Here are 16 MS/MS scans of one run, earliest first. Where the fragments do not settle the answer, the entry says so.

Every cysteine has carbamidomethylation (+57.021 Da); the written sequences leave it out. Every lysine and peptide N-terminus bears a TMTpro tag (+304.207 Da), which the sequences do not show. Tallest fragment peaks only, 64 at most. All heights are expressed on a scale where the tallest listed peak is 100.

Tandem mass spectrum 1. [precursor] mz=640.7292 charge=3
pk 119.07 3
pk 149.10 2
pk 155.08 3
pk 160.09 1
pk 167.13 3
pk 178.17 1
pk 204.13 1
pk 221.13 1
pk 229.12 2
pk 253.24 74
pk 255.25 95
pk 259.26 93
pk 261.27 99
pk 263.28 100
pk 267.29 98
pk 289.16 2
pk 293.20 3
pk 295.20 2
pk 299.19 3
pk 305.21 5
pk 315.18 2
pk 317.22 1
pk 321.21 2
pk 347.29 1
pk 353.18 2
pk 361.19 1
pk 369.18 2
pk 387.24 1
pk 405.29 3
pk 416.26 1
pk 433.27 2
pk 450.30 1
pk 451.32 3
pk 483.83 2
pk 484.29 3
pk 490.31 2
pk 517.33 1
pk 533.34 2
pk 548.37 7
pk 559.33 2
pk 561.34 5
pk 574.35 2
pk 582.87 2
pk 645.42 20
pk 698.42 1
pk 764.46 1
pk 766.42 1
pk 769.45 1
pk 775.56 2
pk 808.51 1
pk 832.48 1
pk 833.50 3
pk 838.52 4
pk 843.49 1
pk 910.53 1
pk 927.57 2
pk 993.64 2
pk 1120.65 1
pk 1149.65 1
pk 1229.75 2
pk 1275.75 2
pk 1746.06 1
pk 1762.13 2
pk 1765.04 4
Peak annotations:
y1: 451.32
y2: 548.37
y3: 645.42
y4^2: 387.24
y6: 927.57
b1: 433.27
b2: 561.34
b3: 993.64
b5^2: 574.35
b6: 1275.75
y6-NH3: 910.53
a2: 533.34
tag ion: 305.21
Best match: QQKPGQPPK
Assignment confidence: probable, 90%
Could also be: -
Monoisotopic mass: 1919.1774 Da | Precursor error: -6.1 ppm | Share of listed intensity explained: 8%

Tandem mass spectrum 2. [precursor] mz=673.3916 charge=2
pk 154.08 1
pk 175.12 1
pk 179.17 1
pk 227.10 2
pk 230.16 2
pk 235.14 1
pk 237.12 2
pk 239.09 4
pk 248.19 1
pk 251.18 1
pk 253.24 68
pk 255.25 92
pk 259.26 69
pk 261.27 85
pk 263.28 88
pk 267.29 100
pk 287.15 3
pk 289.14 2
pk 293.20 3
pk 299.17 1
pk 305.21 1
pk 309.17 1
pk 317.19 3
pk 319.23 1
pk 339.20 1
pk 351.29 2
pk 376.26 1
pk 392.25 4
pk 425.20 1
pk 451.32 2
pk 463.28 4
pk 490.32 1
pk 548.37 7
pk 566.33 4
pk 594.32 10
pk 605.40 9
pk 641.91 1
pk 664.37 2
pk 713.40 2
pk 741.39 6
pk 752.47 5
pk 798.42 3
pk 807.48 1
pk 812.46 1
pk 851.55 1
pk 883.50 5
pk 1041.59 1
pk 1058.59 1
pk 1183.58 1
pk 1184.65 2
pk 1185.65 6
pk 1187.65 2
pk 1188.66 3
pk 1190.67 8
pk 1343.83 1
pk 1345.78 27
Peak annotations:
y1: 451.32
y2: 548.37
y3: 605.40
y4: 752.47
y5: 883.50
b1: 392.25
b2: 463.28
b3: 594.32
b4: 741.39
b5: 798.42
a3: 566.33
a4: 713.40
precursor: 1345.78
Best match: SAMFGPK
Assignment confidence: probable, 85%
Could also be: -
Monoisotopic mass: 1344.7721 Da | Precursor error: -2.6 ppm | Share of listed intensity explained: 13%

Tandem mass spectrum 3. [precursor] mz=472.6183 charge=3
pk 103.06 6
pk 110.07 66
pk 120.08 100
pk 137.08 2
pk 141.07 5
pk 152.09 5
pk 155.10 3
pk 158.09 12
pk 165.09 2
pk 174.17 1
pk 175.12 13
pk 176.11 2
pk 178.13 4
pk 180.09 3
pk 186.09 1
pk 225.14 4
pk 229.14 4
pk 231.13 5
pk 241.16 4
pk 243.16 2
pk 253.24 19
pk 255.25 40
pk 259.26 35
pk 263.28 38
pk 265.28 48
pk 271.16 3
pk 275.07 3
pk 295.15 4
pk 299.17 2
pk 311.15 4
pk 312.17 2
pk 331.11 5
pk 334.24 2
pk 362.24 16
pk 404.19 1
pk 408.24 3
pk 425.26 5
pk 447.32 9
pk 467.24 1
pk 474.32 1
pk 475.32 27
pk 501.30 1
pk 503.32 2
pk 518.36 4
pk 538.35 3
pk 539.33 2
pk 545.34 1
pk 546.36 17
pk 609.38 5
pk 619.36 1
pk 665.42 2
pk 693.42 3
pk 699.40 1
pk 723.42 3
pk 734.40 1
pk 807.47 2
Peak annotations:
y1: 175.12
y2: 312.17
y3: 425.26
y4: 538.35
y5: 609.38
y6: 723.42
b1: 362.24
b2: 475.32
b3: 546.36
b4: 693.42
b5: 807.47
y1-NH3: 158.09
y2-NH3: 295.15
y3-NH3: 408.24
a1: 334.24
a2: 447.32
a3: 518.36
immonium H: 110.07
immonium F: 120.08
Best match: GLAFNALIHR
Assignment confidence: confident, 99%
Could also be: -
Monoisotopic mass: 1414.8370 Da | Precursor error: -2.7 ppm | Share of listed intensity explained: 53%

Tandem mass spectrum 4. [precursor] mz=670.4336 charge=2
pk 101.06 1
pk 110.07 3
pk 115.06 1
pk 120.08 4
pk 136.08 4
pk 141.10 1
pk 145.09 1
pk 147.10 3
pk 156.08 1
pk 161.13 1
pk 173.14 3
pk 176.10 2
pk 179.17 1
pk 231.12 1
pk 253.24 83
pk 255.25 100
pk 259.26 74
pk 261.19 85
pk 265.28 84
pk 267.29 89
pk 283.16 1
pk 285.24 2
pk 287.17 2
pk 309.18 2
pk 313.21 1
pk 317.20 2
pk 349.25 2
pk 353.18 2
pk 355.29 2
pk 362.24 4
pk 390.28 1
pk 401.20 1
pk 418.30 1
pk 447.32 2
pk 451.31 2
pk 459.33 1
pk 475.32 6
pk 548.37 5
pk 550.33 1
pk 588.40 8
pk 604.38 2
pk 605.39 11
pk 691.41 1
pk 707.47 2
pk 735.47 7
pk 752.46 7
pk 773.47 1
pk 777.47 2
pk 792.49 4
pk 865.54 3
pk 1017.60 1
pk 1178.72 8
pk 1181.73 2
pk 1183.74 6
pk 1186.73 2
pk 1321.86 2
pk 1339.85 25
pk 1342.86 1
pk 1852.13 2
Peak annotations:
y1: 451.31
y2: 548.37
y3: 605.39
y4: 752.46
y5: 865.54
b1: 362.24
b2: 475.32
b3: 588.40
b4: 735.47
b5: 792.49
a2: 447.32
precursor: 1339.85
immonium F: 120.08
Best match: GILFGPK
Assignment confidence: probable, 85%
Could also be: -
Monoisotopic mass: 1338.8521 Da | Precursor error: +0.4 ppm | Share of listed intensity explained: 13%

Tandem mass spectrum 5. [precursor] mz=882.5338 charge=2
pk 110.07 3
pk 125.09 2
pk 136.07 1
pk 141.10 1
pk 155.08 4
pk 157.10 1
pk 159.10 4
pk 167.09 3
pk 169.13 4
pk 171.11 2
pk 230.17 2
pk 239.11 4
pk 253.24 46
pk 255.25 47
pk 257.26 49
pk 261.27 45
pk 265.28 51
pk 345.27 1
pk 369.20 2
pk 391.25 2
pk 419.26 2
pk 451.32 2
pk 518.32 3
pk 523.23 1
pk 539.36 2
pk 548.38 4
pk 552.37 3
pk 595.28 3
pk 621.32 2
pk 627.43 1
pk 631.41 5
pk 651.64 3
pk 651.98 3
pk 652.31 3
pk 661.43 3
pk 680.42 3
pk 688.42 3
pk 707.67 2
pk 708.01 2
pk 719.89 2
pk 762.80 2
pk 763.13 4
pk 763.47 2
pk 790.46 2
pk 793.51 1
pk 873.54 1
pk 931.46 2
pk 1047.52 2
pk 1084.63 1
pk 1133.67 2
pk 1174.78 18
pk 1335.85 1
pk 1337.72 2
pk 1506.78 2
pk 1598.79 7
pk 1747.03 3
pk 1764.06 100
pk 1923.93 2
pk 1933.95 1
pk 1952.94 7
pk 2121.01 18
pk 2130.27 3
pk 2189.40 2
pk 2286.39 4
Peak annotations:
y1: 451.32
y2: 552.37
y3: 680.42
y4: 793.51
y7: 1133.67
b1: 419.26
b2: 518.32
b3: 631.41
b4: 688.42
b7: 1084.63
precursor-H2O^2: 873.54
precursor: 1764.06
Best match: NVIGPWIQTK
Assignment confidence: probable, 90%
Could also be: -
Monoisotopic mass: 1763.0591 Da | Precursor error: -3.4 ppm | Share of listed intensity explained: 24%

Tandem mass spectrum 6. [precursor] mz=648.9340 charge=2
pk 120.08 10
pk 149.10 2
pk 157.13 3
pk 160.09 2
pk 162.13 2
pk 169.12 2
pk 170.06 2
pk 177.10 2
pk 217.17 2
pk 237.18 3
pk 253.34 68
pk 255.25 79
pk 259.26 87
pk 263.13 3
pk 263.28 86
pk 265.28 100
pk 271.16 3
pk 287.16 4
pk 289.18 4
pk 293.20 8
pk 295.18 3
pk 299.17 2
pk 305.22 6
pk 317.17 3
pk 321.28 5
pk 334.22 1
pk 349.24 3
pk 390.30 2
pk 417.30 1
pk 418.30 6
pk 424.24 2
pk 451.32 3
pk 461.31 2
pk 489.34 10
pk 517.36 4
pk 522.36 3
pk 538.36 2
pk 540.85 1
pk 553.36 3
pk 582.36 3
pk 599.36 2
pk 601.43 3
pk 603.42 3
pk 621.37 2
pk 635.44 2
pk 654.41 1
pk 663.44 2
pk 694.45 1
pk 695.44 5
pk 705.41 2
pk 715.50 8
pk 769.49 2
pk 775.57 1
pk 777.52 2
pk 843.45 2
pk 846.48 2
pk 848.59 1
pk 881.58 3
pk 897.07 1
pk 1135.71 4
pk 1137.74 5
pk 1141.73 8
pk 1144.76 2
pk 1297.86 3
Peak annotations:
y1: 451.32
y2: 522.36
y3: 635.44
b1: 418.30
b2: 489.34
Best match: LAATLAK as its M+1 isotope
Assignment confidence: unlikely, 20%
Could also be: ILAILHTVI, unlikely, 15%

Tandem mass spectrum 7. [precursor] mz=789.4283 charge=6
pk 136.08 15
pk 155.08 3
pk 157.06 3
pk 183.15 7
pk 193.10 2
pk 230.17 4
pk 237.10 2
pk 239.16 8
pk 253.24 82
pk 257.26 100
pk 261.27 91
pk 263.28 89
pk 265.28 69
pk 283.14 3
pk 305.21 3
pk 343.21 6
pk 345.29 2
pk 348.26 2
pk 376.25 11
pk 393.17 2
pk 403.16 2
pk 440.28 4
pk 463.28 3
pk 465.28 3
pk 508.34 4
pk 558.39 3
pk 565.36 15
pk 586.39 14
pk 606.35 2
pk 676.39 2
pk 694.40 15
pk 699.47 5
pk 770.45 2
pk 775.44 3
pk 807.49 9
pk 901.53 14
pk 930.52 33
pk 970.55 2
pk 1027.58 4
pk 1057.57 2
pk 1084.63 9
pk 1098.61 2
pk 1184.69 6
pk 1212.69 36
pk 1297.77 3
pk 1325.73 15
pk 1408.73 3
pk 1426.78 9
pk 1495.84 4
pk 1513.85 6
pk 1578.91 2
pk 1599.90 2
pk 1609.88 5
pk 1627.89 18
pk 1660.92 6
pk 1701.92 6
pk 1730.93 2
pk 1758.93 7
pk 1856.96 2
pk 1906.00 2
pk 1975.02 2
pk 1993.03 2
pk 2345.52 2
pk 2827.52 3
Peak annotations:
y6: 1084.63
y24^2: 1730.93
b26^2: 1758.93
immonium Y: 136.08
tag ion: 305.21
Best match: DPQGLGLHFYKHGEPEDDVVGLQTFQERLNSYK as its M+2 isotope
Assignment confidence: possible, 50%
Could also be: -

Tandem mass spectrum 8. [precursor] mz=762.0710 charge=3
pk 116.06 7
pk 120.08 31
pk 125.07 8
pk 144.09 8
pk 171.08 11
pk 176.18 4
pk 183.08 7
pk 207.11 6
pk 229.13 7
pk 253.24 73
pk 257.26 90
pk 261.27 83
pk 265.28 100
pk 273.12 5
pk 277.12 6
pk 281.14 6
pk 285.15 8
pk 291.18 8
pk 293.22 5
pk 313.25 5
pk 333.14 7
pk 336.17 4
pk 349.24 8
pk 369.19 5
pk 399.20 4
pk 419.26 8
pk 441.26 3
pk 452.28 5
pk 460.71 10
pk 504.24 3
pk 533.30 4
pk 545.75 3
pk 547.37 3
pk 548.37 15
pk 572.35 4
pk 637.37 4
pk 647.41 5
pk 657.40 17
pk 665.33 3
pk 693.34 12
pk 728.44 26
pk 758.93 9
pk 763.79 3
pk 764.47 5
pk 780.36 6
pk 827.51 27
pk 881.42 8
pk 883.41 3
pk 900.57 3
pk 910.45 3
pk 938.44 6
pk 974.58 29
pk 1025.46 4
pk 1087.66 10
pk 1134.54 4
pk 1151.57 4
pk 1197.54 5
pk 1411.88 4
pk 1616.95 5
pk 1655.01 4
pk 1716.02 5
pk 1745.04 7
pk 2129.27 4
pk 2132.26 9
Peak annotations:
y5: 657.40
y6: 728.44
y7: 827.51
y8: 974.58
y9: 1087.66
b1: 419.26
b2: 533.30
b3: 693.34
b4: 780.36
b5: 881.42
b6: 938.44
b7: 1025.46
b9: 1197.54
a3: 665.33
immonium F: 120.08
Best match: NNCSTGSTALFVAQQLIR
Assignment confidence: confident, 99%
Could also be: -
Monoisotopic mass: 2283.1966 Da | Precursor error: -2.4 ppm | Share of listed intensity explained: 25%

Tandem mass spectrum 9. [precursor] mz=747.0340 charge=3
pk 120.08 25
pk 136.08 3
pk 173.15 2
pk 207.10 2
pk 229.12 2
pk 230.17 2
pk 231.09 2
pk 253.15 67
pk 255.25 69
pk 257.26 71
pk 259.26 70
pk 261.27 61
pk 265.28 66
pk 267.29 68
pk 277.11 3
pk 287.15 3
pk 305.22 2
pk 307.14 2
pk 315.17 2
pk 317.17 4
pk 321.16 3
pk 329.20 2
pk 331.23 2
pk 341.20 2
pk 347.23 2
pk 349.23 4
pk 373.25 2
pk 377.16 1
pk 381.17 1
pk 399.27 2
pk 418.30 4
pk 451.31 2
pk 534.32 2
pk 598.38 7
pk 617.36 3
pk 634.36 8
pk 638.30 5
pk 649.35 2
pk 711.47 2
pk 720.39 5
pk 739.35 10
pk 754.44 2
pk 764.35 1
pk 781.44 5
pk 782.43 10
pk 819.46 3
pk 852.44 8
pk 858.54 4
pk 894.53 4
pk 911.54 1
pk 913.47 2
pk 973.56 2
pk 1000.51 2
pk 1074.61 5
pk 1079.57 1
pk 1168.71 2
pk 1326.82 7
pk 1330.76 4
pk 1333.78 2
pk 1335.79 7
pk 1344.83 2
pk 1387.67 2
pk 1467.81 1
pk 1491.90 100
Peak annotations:
y5: 638.30
y6: 739.35
y7: 852.44
y9: 1079.57
b2: 534.32
b4: 782.43
b5: 913.47
b6: 1000.51
b9: 1387.67
b3-H2O: 617.36
a4: 754.44
immonium F: 120.08
Best match: TQTFMSCNLITGMFQR
Assignment confidence: probable, 90%
Could also be: -
Monoisotopic mass: 2238.0920 Da | Precursor error: -5.3 ppm | Share of listed intensity explained: 9%

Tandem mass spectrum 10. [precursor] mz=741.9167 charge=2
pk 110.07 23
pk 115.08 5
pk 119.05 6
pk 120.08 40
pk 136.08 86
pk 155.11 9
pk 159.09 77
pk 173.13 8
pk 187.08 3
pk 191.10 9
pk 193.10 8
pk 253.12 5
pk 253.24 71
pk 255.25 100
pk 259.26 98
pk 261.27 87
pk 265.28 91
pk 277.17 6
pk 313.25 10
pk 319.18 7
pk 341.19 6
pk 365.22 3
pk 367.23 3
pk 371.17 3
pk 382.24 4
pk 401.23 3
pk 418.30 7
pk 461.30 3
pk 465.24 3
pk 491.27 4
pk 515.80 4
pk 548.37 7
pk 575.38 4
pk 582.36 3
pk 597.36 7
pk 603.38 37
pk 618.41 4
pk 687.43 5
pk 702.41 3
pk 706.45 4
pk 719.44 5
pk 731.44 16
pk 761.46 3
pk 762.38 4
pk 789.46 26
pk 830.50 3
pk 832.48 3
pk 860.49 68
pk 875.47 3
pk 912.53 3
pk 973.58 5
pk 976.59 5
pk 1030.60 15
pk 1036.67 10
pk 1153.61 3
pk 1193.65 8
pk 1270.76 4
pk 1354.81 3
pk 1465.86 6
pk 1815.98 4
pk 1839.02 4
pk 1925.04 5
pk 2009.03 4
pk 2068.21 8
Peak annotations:
b3: 603.38
b4: 789.46
b5: 860.49
b6: 973.58
b7: 1030.60
b8: 1193.65
a3: 575.38
a4: 761.46
immonium Y: 136.08
immonium W: 159.09
Best match: LGQWAIGYVTA
Assignment confidence: confident, 99%
Could also be: -
Monoisotopic mass: 1481.8203 Da | Precursor error: -1.0 ppm | Share of listed intensity explained: 30%

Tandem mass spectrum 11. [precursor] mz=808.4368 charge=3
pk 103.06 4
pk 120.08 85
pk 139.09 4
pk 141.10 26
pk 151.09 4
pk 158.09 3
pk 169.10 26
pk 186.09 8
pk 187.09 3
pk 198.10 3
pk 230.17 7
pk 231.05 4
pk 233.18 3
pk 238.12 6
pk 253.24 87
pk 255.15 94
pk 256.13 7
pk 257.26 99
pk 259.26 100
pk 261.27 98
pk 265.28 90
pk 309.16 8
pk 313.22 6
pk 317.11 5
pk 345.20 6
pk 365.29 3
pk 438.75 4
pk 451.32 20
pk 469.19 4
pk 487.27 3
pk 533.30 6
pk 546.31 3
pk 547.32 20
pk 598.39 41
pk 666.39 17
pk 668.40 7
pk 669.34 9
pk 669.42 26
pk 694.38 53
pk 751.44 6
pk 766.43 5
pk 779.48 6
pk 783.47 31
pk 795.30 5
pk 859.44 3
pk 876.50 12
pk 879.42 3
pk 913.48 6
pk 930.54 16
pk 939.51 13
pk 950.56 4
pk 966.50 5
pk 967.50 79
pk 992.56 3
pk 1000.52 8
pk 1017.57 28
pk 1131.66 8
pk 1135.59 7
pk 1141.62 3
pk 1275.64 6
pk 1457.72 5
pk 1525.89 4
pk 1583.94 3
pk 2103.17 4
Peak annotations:
y1: 451.32
y2: 598.39
y3: 669.42
y4: 783.47
y5: 930.54
y6: 1017.57
b3: 547.32
b4: 694.38
b6: 967.50
b8: 1135.59
b10-H2O: 1275.64
a4: 666.39
a6: 939.51
int. PAS-H2O: 238.12
int. PAS: 256.13
immonium F: 120.08
Best match: AGNFLCPASALSFNAFK
Assignment confidence: confident, 99%
Could also be: -
Monoisotopic mass: 2422.2964 Da | Precursor error: -3.2 ppm | Share of listed intensity explained: 35%

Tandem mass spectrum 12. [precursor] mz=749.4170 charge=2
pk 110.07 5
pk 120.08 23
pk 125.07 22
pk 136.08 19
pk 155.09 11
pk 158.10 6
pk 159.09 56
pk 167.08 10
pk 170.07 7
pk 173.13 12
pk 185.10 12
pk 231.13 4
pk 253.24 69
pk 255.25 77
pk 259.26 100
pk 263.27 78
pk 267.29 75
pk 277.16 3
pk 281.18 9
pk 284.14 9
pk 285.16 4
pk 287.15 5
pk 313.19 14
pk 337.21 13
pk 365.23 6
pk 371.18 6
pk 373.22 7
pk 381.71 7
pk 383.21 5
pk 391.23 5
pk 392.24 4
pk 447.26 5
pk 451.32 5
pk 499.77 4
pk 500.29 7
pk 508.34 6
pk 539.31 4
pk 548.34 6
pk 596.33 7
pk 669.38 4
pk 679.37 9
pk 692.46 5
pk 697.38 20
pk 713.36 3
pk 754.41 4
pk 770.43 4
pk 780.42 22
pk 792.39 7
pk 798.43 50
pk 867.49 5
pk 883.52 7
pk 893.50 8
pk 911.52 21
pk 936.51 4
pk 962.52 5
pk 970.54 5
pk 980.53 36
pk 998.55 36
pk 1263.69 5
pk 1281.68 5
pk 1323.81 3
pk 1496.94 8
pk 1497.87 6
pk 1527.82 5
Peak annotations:
y4: 500.29
b1: 392.24
b2: 539.31
b3: 596.33
b4: 697.38
b5: 798.43
b6: 911.52
b7: 998.55
b9: 1281.68
b4-H2O: 679.37
b5-H2O: 780.42
b6-H2O: 893.50
b7-H2O: 980.53
a5: 770.43
a6: 883.52
int. PWV: 383.21
immonium F: 120.08
immonium W: 159.09
Best match: SFGTTISPWVV
Assignment confidence: confident, 99%
Could also be: -
Monoisotopic mass: 1496.8200 Da | Precursor error: -0.3 ppm | Share of listed intensity explained: 32%

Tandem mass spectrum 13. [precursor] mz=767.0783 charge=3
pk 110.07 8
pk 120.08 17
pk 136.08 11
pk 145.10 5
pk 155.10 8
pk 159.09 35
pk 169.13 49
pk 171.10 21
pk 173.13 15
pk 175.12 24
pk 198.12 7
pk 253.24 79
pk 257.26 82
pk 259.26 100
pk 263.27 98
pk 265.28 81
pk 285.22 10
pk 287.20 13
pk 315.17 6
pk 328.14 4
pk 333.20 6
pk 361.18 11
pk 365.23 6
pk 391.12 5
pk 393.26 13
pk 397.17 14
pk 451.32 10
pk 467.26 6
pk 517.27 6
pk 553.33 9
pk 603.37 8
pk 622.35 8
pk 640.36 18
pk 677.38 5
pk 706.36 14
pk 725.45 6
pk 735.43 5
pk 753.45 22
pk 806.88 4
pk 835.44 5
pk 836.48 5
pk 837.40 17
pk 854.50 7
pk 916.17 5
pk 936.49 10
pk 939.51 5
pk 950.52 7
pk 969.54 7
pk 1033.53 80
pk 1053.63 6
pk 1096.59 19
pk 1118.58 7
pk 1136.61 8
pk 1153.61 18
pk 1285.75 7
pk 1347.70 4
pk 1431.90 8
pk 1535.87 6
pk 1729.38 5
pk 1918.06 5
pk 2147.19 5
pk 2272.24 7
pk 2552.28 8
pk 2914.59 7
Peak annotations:
y5: 706.36
y6: 837.40
y8: 1033.53
y8^2: 517.27
b2: 553.33
b3: 640.36
b4: 753.45
b5: 854.50
b7: 1096.59
b8: 1153.61
b3-H2O: 622.35
b4-H2O: 735.43
b5-H2O: 836.48
b6-H2O: 950.52
a4: 725.45
immonium F: 120.08
immonium W: 159.09
Best match: FTSITNQGLPVMPTFWR
Assignment confidence: confident, 99%
Could also be: -
Monoisotopic mass: 2298.2155 Da | Precursor error: -1.1 ppm | Share of listed intensity explained: 26%

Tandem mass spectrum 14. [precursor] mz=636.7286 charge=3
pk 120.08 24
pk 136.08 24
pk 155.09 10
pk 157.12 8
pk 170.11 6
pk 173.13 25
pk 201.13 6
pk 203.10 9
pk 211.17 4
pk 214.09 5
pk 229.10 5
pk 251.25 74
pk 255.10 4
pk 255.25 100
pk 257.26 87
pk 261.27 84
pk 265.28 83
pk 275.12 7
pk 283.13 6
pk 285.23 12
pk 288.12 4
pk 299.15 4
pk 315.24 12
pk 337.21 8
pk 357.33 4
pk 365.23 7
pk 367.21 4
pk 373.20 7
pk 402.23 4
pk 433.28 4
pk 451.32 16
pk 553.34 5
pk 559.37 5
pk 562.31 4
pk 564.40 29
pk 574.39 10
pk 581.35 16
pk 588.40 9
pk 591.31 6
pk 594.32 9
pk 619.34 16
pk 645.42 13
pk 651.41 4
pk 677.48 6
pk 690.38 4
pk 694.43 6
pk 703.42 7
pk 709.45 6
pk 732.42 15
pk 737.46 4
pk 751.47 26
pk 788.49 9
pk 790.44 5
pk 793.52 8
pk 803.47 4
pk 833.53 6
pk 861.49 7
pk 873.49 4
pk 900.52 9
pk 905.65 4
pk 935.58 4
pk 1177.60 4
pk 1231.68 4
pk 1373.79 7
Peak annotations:
y1: 451.32
y2: 564.40
y3: 677.48
y9^2: 645.42
b2: 433.28
b3: 562.31
b4: 619.34
b5: 732.42
b6: 803.47
b10: 1231.68
Best match: GAEGLASLLDILK
Assignment confidence: probable, 85%
Could also be: -
Monoisotopic mass: 1907.1589 Da | Precursor error: +2.7 ppm | Share of listed intensity explained: 12%

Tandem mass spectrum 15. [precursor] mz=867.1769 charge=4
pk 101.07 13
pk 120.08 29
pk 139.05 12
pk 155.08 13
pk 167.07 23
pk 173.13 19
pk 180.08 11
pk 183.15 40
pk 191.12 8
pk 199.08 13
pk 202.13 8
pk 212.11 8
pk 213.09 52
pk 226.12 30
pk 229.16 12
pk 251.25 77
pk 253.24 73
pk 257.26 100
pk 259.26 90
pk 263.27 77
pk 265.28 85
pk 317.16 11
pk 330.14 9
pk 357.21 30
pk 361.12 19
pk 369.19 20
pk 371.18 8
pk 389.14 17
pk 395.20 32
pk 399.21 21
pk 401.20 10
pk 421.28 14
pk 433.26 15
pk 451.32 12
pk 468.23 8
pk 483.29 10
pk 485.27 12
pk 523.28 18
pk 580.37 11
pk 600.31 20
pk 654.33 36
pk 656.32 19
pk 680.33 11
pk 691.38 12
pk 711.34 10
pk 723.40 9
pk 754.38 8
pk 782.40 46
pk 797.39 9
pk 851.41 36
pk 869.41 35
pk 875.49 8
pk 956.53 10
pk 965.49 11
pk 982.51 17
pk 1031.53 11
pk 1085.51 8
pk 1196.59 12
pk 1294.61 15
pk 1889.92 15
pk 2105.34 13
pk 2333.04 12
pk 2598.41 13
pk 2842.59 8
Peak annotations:
y3: 357.21
y9: 956.53
b2: 523.28
b3: 654.33
b4: 782.40
b5: 869.41
b6: 982.51
b5-H2O: 851.41
b6-NH3: 965.49
b9-NH3: 1294.61
b15-NH3: 1889.92
immonium Q: 101.07
immonium F: 120.08
Best match: SMMQSLSQNPDLAAQMMLNNPLFAGNPQL
Assignment confidence: probable, 90%
Could also be: -
Monoisotopic mass: 3464.6885 Da | Precursor error: -2.9 ppm | Share of listed intensity explained: 21%

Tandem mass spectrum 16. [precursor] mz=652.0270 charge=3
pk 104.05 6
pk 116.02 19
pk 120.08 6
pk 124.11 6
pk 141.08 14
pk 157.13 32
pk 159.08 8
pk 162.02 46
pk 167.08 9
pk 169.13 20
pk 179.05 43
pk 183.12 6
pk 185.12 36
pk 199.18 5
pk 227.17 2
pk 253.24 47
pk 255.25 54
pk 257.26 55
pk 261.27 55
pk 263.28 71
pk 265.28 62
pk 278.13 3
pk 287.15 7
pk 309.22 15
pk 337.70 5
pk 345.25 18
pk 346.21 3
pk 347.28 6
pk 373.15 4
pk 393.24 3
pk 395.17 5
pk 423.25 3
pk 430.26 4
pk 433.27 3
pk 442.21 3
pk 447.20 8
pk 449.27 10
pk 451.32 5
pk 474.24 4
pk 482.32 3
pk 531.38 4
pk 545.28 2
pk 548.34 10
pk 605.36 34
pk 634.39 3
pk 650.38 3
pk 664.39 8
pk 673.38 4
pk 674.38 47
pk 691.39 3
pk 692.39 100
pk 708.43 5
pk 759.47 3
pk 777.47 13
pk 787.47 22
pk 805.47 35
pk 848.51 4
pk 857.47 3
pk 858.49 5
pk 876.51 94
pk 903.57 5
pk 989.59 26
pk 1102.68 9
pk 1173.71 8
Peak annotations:
y1: 179.05
b2: 449.27
b3: 548.34
b4: 605.36
b5: 692.39
b6: 805.47
b7: 876.51
b8: 989.59
b9: 1102.68
b10: 1173.71
b5-H2O: 674.38
b6-H2O: 787.47
b7-H2O: 858.49
a5: 664.39
a7: 848.51
immonium M: 104.05
Best match: GSVGSIALLALMGTTVC
Assignment confidence: confident, 99%
Could also be: -
Monoisotopic mass: 1953.0600 Da | Precursor error: -0.4 ppm | Share of listed intensity explained: 39%

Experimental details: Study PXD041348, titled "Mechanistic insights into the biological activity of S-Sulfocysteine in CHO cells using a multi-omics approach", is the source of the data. The analysed material came from Cricetulus griseus. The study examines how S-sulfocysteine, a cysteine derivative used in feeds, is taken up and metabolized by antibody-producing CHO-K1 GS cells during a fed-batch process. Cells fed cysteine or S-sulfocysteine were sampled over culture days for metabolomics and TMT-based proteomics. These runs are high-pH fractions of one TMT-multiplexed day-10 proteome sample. Experimental condition: run type: fraction series; strain: CHO-K1 GS; material: cells; extract: tryptic peptides, high pH reversed-phase fraction; fraction: fraction 4. enzyme=trypsin. Mass spectrometer: timsTOF Pro.